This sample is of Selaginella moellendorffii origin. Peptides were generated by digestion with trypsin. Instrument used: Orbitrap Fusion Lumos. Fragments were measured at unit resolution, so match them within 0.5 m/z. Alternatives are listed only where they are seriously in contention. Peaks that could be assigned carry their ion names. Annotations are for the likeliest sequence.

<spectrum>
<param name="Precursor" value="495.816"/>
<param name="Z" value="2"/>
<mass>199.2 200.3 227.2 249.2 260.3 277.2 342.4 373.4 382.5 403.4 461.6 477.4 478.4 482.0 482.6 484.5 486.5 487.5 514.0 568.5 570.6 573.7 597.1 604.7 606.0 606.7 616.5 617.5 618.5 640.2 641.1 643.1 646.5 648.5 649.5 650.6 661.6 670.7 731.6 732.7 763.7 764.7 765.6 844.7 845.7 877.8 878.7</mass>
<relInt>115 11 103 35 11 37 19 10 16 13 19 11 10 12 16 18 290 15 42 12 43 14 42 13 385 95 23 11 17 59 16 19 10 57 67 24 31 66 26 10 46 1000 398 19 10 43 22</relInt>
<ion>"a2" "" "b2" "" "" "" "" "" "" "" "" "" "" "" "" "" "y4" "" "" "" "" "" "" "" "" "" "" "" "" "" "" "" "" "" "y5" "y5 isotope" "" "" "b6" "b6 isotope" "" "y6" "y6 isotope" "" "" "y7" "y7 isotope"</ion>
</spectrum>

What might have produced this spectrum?
LIDYLLLK [near certain, 99%]

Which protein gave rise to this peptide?
Glycoside hydrolase family 1 protein (SELMODRAFT_185578, D8T5C8), residues 126 to 133; the same sequence is also encoded elsewhere (other genes: 1).